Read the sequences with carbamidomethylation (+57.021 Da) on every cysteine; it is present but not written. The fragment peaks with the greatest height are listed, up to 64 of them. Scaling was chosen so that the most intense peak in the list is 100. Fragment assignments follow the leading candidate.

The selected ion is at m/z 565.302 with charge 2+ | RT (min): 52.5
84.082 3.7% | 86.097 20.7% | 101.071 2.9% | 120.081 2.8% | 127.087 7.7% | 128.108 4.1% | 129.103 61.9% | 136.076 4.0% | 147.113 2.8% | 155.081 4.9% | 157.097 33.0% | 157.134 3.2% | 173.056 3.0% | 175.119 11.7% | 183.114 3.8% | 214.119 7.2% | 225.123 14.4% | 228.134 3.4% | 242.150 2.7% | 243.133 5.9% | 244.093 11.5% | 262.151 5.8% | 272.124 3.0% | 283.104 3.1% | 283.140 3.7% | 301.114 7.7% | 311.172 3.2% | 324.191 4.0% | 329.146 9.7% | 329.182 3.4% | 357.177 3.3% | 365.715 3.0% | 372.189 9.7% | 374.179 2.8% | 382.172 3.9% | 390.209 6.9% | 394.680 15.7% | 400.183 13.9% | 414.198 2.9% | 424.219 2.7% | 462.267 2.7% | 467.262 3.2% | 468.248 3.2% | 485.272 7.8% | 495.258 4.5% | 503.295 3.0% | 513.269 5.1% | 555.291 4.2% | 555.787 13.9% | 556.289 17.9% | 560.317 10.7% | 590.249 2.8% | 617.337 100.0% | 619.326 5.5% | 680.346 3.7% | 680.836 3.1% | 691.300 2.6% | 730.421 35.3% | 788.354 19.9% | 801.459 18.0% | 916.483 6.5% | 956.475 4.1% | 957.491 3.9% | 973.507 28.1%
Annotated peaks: [(175.119, "y1"), (262.151, "y2"), (390.209, "y3"), (503.295, "y4"), (560.317, "y5"), (617.337, "y6"), (730.421, "y7"), (365.715, "y7^2+"), (801.459, "y8"), (916.483, "y9"), (973.507, "y10"), (157.097, "b2"), (214.119, "b3"), (329.146, "b4"), (400.183, "b5"), (513.269, "b6"), (956.475, "y10-NH3"), (382.172, "b5-H2O"), (495.258, "b6-H2O"), (129.103, "a2"), (372.189, "a5"), (485.272, "a6"), (173.056, "int. GD"), (228.134, "int. IGG"), (242.150, "int. IQ"), (244.093, "int. GDA"), (272.124, "int. VGD"), (311.172, "int. IQS-H2O"), (329.182, "int. IQS"), (357.177, "int. GDAI"), (86.097, "L/I immonium"), (101.071, "Q immonium")]
Proposed sequence: GVGDAIGGIQSR (firm, 99%)
Molecular formula: C46H80N16O17; Calculated mass: 1128.5887 Da; Share of listed intensity explained: 71%; Bonds covered: 10 of 11; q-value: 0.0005; Source protein: Vinculin (WBGene00276993, A0A2A6BYP4); Protein positions: 769-780; Residues the ladder does not order: G1-V2

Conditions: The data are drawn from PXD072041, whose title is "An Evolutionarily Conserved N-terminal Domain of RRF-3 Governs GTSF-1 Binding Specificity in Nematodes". Species in the dataset: Caenorhabditis briggsae and Pristionchus pacificus. Sample details: material: whole animals (gravid adults); genotype: wild type; treatment: IgG control (rabbit IgG); time: adult; extract: immunoprecipitation. The proteins had been digested by trypsin. Data were collected with HCD fragmentation on Q Exactive Plus.